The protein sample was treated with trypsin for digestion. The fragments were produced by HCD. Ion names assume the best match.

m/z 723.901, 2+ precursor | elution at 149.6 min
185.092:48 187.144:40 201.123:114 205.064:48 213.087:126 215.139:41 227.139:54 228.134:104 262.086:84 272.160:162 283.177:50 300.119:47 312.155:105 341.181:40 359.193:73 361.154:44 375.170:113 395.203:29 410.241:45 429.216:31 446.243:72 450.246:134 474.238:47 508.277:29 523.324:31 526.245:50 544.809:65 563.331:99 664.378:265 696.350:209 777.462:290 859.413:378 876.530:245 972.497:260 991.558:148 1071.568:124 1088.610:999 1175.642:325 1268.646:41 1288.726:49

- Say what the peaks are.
  y4	450.246
y5 +I	563.331
y6 +T	664.378
y7 +L	777.462
y8 +V	876.530
y9 +D	991.558
y10 +P	1088.610
y10^2+	544.809
y11 +S	1175.642
y12 +L	1288.726
b3 +SAL	272.160
b4 +S	359.193
b4-H2O	341.181
SP internal	185.092
LT-CO internal	187.144
LS internal	201.123
PD internal	213.087
LT internal	215.139
SPD internal	300.119
PDV internal	312.155

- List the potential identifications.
  SALSPDVLTIGFAR
Est. probability: 0.99
Looks chimeric with: LGGM[+15.9949]VLYGIMGYR (2+), giving b3 228.134, b4 375.170, y3 395.203, b5 474.238, y4 526.245, y6 696.350, y7 859.413, y8 972.497, y9 1071.568